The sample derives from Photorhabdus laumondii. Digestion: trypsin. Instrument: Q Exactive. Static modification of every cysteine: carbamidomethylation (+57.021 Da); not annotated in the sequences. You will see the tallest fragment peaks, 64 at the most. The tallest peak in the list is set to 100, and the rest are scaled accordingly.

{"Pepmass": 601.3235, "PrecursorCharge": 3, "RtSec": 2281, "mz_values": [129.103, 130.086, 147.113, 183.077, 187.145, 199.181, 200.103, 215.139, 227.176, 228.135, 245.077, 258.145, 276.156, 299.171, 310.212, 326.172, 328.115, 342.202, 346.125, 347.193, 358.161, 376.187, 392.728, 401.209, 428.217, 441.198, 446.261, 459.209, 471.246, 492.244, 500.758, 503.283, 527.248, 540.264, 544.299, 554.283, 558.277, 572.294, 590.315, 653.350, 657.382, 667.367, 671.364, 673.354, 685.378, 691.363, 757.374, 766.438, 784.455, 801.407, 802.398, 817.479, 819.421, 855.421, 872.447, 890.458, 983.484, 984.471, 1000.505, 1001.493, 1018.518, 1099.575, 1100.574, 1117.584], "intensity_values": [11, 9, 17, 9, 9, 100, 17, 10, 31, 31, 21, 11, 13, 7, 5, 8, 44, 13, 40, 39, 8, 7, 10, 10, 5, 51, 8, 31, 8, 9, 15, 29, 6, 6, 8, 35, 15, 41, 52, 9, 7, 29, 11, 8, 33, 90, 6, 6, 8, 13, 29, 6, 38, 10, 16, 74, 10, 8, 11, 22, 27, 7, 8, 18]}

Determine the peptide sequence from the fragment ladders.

A neutral mass of 1800.949 Da follows from the precursor at m/z 601.3235 with charge 3+.

y-ion ladder, read starting at the C-terminus, from H2O plus a proton (19.018):
y1 147.113: +128.095 = K
y2 276.156: +129.043 = E
y3 347.193: +71.037 = A
y4 446.261: +99.068 = V
y5 503.283: +57.022 = G
y6 590.315: +87.032 = S
y7 691.363: +101.048 = T
y8 819.421: +128.058 = Q
y9 890.458: +71.037 = A
y10 1018.518: +128.060 = Q
y11 1117.584: +99.066 = V
Intact peptide (MH+) less the final y ion: 684.37 = an unread stretch

We read the b series from the N-terminus, starting from a proton (1.007):
b2 227.176: +226.169 = tentatively L/I + L/I
b3 342.202: +115.026 = D
b4 471.246: +129.044 = E
b5 572.294: +101.048 = T
b6 685.378: +113.084 = L/I

Sequence with mass gaps: {226.169}DETLVQAQTSGVAEK. Leu and Ile weigh the same, so both are written L.

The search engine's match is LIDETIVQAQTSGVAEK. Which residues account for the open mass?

Gap 226.169 -> LI (226.168)
The peptide's calculated mass is 1800.947 Da.

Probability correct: 99%
Marked peaks: y1 (147.113); y2 (276.156); y3 (347.193); y4 (446.261); y5 (503.283); y6 (590.315); y7 (691.363); y8 (819.421); y9 (890.458); y10 (1018.518); y11 (1117.584); b2 (227.176); b3 (342.202); b4 (471.246); b5 (572.294); b6 (685.378); y1-H2O (129.103); y1-NH3 (130.086); y2-H2O (258.145); y7-H2O (673.354); y8-H2O (801.407); y8-NH3 (802.398); y8-H2O++ (401.209); y9-H2O (872.447); y10-H2O (1000.505); y10-NH3 (1001.493); y10-H2O++ (500.758); y11-H2O (1099.575); b5-H2O (554.283); b6-H2O (667.367); b7-H2O (766.438); a2 (199.181); a5 (544.299); a6 (657.382); internal-TI-CO (187.145); internal-QA (200.103); internal-TI (215.139); internal-VQ (228.135); internal-DE (245.077); internal-VQA (299.171); internal-DET-H2O (328.115); internal-DET (346.125); internal-IDE (358.161); internal-IDET (459.209); y11-H2O 13C (1100.574)